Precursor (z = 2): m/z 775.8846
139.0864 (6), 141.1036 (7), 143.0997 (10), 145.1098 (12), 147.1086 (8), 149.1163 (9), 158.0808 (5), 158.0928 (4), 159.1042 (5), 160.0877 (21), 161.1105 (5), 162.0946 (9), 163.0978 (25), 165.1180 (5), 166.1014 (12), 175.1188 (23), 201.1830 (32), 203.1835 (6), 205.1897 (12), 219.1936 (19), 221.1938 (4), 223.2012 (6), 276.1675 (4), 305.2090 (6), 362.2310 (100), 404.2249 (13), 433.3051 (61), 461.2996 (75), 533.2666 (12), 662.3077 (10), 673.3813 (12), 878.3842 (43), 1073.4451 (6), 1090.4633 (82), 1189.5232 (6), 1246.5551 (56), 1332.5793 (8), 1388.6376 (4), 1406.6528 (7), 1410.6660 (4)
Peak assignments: 175.1188 = y1, 276.1675 = y2, 404.2249 = y3, 533.2666 = y4, 662.3077 = y5, 878.3842 = y7, 1090.4633 = y9, 1189.5232 = y10, 362.2310 = b1, 461.2996 = b2, 673.3813 = b4, 158.0928 = y1-NH3, 1073.4451 = y9-NH3, 433.3051 = a2
ID: (itraq8)-GVPDSEEEQTR, secure
Modifications: an iTRAQ 8-plex tag on the N-terminus; Theoretical neutral mass: 1549.7527 Da; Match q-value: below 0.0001; Protein: Activator of 90 kDa heat shock protein ATPase homolog 1 (AHSA1, A0A3Q1GY11); Location: 307-317; Species: Acanthochromis polyacanthus; Observed mass: 1549.755 Da

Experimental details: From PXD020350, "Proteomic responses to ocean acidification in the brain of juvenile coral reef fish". The sample analysed here came from Acanthochromis polyacanthus. Proteins were proteolysed with trypsin. The mass spectrometer used for acquisition was Q Exactive HF.